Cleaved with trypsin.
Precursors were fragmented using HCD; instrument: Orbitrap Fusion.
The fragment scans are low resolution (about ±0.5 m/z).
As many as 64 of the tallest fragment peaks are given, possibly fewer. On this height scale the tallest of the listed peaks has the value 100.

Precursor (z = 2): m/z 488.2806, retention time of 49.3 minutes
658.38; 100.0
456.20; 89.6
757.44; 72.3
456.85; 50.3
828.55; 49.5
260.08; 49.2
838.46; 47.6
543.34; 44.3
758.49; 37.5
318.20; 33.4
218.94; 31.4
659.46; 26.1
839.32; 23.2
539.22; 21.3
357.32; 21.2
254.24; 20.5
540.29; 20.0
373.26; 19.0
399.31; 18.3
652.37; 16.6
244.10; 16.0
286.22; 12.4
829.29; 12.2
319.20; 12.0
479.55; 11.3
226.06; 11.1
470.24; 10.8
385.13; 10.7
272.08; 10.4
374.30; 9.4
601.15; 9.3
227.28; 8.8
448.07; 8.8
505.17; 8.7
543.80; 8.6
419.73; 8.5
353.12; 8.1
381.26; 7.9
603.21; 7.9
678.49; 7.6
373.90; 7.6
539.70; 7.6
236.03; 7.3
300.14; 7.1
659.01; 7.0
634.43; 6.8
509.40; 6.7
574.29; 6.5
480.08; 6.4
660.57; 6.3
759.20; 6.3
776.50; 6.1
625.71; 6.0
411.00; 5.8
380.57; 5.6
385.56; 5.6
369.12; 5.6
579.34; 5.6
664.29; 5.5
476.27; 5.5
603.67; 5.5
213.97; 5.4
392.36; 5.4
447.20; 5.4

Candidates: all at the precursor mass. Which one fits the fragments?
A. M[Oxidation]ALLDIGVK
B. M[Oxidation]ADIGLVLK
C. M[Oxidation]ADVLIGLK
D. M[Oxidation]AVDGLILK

M[Oxidation]AVDGLILK, candidate D. Matched fragment ions of the b and y series: 4 for A, 6 for B, 8 for C and 12 for D.

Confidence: high, 99%
Fragment annotation:
b2	218.94
y2	260.08
y5²⁺	272.08
b3-H2O	300.14
b3	318.20
y3	373.26
precursor-H2O²⁺	479.55
y5	543.34
b6	603.21
y6	658.38
y7	757.44
y7 isotope	758.49
y8	828.55
b8	829.29